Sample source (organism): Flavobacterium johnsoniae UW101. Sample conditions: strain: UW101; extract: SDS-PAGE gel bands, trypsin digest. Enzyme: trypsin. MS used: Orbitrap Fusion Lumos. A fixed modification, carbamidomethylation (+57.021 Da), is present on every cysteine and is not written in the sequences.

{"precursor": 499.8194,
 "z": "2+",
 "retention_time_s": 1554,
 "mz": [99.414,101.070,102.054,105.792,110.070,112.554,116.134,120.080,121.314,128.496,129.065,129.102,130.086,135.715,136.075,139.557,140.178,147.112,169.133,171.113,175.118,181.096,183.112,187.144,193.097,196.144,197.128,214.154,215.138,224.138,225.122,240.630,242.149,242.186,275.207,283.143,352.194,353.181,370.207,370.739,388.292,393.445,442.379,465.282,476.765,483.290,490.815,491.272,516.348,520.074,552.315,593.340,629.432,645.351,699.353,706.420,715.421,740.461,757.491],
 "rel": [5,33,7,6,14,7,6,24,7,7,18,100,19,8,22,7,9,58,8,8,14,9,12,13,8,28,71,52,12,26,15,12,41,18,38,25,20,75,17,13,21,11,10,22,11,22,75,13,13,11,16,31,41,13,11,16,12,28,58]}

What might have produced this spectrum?
QIQLQLKK
Estimated confidence: confident, 99%

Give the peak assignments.
129.102 -> y1-H2O | 353.181 -> b3-NH3 | 490.815 -> prec-H2O 2+ | 147.112 -> y1 | 757.491 -> y6 | 214.154 -> a2 | 242.149 -> b2 | 629.432 -> y5 | 275.207 -> y2 | 101.070 -> a1 | 593.340 -> b5-H2O | 740.461 -> y6-NH3 | 224.138 -> b2-H2O | 465.282 -> b4-H2O | 483.290 -> b4 | 388.292 -> y3 | 352.194 -> b3-H2O | 130.086 -> y1-NH3 | 242.186 -> int(LK) | 370.207 -> b3 | 706.420 -> b6-H2O | 225.122 -> b2-NH3 | 516.348 -> y4 | 370.739 -> y6-NH3 2+

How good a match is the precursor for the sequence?
m/z calculated: 499.8215. Resulting error: -4.2 ppm.

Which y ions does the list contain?
y1, y2, y3, y4, y5 and y6.